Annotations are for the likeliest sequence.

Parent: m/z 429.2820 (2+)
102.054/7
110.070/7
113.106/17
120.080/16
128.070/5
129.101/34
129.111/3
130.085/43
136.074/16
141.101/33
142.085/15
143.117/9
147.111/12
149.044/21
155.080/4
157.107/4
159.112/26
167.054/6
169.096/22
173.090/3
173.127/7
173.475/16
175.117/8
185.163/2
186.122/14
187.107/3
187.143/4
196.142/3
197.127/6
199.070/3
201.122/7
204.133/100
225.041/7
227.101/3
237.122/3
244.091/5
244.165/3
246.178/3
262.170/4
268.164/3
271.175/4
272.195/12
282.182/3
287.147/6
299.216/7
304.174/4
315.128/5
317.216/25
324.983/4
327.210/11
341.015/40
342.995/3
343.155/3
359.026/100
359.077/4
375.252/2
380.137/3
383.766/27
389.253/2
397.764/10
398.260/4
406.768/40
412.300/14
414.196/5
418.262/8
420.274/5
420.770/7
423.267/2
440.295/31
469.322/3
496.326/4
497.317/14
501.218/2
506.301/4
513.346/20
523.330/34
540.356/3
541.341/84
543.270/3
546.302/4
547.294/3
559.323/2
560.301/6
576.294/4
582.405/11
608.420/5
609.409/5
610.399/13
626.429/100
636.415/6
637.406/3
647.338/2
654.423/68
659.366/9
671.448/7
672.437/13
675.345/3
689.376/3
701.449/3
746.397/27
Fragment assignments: 147.11 y1 +K, 204.13 y2 +G, 317.22 y3 +L, 418.26 y4 +T, 701.45 y7 +AVL, 327.21 b3 +RAV, 440.30 b4 +L, 541.34 b5 +T, 271.18 b5(2+), 654.42 b6 +L, 129.10 y1-18, 130.09 y1-17, 186.12 y2-18, 187.11 y2-17, 201.12 y4-17(2+), 423.27 b4-17, 523.33 b5-18, 262.17 b5-18(2+), 636.42 b6-18, 129.11 a1, 299.22 a3, 412.30 a4, 513.35 a5, 626.43 a6, 420.27 precursor-18(2+)
Top candidate: RAVLTLGK, moderate, 75%
Neutral mass: 856.549 Da

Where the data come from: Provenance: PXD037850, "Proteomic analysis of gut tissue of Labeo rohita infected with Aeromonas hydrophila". Sample source (organism): Labeo rohita. Protein digestion was performed with trypsin. Acquisition details: instrument Orbitrap Fusion, fragmentation HCD.